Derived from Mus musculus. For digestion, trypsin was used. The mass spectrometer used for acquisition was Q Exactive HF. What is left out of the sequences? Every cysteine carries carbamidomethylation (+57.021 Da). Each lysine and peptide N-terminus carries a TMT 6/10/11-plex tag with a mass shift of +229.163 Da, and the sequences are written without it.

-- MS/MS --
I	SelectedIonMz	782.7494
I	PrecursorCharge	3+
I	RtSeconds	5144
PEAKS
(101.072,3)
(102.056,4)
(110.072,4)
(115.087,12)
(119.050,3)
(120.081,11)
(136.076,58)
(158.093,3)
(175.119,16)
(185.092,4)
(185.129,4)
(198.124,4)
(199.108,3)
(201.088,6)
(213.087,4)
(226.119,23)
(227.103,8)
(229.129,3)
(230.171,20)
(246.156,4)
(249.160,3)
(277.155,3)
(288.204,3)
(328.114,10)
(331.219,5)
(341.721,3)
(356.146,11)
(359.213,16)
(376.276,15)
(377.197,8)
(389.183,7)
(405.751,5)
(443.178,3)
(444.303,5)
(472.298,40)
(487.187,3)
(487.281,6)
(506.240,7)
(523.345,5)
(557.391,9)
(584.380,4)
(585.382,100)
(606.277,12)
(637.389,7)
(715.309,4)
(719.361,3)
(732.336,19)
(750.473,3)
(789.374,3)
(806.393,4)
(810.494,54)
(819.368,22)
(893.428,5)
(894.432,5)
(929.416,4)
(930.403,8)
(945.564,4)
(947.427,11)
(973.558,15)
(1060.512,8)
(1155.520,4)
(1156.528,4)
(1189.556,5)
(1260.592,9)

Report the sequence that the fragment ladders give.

Precursor neutral mass is 2345.226 Da (m/z 782.7494, charge state 3+).

From a start of water plus a proton (19.018), the y ions read from the C-terminal end:
y1 175.119: +156.101 = R
y2 246.156: +71.037 = A
y3 377.197: +131.041 = M
y4 506.240: +129.043 = E
y6 732.336: +226.096 = maybe E + P; order not shown
y7 819.368: +87.032 = S
y8 947.427: +128.059 = Q
y9 1060.512: +113.085 = L/I
y10 1189.556: +129.044 = E
y11 1260.592: +71.036 = A
MH+ exceeds the last y ion by 1085.64, corresponding to a stretch that the mass alone does not identify

Reading from the N-terminal end, the b series starts at a proton (1.007):
b1 359.213: +358.206 = E with the terminal +229.16
b2 472.298: +113.085 = L/I
b3 585.382: +113.084 = L/I
b5 810.494: +225.112 = maybe P + Q; order not shown
b6 973.558: +163.064 = Y

Between the cleavages of b 973.558 and y 1260.592, by the precursor mass: 113.09 = L/I

Together the steps give ELL[225.112 Da]YLAELQS[226.096 Da]EMAR, with each open stretch written as its mass. Each L may be isoleucine.

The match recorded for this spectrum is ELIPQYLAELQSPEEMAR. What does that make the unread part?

The gap of 225.112 is PQ, calculated 225.111.
The gap of 226.096 is PE, calculated 226.095.
Its calculated mass is 2345.214 Da, and the precursor gives 2345.226.

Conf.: 99%
What each peak is: Q immonium 101.072; E immonium 102.056; Y immonium 136.076; y1-17 158.093; y1 175.119; internal-SP 185.092; internal-LA 185.129; internal-PQ-28 198.124; internal-PE-28 199.108; internal-AE 201.088; internal-PQ 226.119; internal-PE 227.103; y2-17 229.129; cleaved tag 230.171; y2 246.156; internal-YL-28 249.160; internal-YL 277.155; a1 331.219; internal-PEE 356.146; b1 359.213; y3 377.197; internal-PQY 389.183; internal-SPEE 443.178; a2 444.303; b2 472.298; internal-PEEM 487.187; y4 506.240; a3 557.391; b3 585.382; y6-17 715.309; y6 732.336; b5 810.494; y7 819.368; y8-18 929.416; y8-17 930.403; a6 945.564; y8 947.427; b6 973.558; y9 1060.512; y10 1189.556; y11 1260.592
Further peaks fit a co-eluting peptide: TCDISFSDPDDLLNFK/3 at m/z 782.40, with y1 376.276; y2 523.345; b3 606.277; y3 637.389; b4 719.361; y4 750.473; b5 806.393; b8 1155.520